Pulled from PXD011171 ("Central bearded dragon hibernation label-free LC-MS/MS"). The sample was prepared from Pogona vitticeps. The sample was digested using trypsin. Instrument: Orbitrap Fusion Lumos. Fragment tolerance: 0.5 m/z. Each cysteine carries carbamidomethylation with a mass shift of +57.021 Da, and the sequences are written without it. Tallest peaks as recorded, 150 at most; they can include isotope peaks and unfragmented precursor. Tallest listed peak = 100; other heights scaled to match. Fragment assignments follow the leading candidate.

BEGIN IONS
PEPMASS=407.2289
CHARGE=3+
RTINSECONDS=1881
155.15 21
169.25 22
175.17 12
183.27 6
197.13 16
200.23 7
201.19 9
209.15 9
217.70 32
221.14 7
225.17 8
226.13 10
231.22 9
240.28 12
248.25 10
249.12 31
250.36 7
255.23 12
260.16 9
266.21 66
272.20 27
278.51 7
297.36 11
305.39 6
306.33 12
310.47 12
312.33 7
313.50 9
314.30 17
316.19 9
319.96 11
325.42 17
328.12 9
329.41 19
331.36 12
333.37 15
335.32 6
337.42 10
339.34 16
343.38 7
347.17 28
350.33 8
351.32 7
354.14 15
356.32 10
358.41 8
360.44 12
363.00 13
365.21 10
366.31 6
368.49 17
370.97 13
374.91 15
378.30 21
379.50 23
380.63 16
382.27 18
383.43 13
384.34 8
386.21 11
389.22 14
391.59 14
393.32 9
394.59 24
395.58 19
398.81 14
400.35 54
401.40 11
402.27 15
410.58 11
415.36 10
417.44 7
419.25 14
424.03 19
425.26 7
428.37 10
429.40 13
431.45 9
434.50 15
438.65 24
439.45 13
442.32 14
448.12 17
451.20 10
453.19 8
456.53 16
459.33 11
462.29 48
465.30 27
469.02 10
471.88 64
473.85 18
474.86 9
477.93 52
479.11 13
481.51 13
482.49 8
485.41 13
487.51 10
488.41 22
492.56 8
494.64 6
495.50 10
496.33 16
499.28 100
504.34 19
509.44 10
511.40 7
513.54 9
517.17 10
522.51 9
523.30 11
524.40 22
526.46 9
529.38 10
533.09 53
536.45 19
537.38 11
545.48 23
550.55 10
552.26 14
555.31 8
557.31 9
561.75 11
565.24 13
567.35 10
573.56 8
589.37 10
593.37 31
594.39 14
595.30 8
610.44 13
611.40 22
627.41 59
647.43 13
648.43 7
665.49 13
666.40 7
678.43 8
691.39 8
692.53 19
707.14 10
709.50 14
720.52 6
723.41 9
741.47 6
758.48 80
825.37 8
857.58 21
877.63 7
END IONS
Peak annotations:
- 175.17: y1
- 272.20: y2
- 400.35: y3
- 499.28: y4
- 627.41: y5
- 314.30: y5(2+)
- 758.48: y6
- 857.58: y7
- 429.40: y7(2+)
- 477.93: y8(2+)
- 266.21: b2
- 462.29: b4
- 593.37: b5
- 297.36: b5(2+)
- 523.30: b9(2+)
- 382.27: y3-H2O
- 741.47: y6-NH3
- 249.12: b2-NH3
- 335.32: a3
- 401.40: y3+i
- 594.39: b5+i
Proposed sequence: HQPVMKVQPR
Posterior probability: 99%
Calculated monoisotopic mass: 1218.6655 Da
Mass error: -0.6 ppm
Explained intensity: 29%
Bond coverage: 8 of 9
Precursor neutral mass: 1218.665 Da